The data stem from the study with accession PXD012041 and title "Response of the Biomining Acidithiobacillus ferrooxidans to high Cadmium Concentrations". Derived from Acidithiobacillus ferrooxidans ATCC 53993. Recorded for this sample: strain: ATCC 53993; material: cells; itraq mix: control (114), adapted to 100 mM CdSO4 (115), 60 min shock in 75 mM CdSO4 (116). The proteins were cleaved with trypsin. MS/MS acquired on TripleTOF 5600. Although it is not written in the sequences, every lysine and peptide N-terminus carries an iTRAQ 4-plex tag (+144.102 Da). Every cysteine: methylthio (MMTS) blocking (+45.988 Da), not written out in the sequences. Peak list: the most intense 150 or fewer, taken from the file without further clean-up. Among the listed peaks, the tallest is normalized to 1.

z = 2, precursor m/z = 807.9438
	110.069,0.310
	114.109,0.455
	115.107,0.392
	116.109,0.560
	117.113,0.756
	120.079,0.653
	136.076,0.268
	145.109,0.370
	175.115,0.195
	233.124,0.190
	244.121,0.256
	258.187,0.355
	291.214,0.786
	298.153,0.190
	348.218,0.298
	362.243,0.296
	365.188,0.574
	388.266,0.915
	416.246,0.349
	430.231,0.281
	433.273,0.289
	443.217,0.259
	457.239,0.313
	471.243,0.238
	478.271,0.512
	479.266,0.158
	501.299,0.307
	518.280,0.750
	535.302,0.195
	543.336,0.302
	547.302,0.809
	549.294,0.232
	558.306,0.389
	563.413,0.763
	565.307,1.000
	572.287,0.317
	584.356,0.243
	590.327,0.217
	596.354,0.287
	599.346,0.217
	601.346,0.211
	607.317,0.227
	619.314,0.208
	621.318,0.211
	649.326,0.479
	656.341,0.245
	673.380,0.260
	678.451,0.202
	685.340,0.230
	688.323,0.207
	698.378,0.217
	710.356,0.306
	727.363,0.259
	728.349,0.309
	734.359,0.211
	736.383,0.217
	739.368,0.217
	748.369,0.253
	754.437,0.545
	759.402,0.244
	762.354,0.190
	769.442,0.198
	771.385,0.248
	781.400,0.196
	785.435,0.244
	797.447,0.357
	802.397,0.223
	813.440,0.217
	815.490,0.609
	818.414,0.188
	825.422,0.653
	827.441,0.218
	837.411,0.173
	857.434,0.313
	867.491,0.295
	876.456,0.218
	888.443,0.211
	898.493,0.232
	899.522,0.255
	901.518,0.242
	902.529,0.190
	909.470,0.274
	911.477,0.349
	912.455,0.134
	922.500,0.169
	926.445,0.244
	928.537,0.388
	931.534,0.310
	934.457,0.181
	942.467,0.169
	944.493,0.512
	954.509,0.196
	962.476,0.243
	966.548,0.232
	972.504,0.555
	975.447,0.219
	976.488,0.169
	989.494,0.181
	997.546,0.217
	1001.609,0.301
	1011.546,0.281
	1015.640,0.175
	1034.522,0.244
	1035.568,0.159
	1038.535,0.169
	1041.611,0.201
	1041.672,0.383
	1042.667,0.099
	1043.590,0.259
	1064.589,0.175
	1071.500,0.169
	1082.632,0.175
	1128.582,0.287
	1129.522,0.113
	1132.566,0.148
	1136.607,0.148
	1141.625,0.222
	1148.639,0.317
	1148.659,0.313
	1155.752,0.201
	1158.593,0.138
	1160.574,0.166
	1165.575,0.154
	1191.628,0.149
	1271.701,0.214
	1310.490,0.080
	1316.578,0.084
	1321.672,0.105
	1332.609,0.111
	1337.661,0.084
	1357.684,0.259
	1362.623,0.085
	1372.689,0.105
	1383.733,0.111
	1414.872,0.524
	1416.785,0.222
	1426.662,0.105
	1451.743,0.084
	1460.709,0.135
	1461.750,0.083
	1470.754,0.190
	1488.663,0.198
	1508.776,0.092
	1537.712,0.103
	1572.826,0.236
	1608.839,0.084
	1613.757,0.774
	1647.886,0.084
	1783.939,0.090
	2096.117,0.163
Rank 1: IMEMVLSAYAAK (confidence 90%)
Error: -2.1 ppm
Intensity explained: 14%
Source protein: Protein translocase subunit SecA (secA, B5ELD9)
Protein positions: 734-745
Organism: Acidithiobacillus ferrooxidans
Fragment matches:
  291.214 y1
  117.113 tag reporter
  518.280 b3
  116.109 tag reporter
  649.326 b4
  114.109 tag reporter
  115.107 tag reporter
  145.109 cleaved tag
  867.491 y7
  596.354 y4
  136.076 imm. Y
  1357.684 y11
  621.318 a4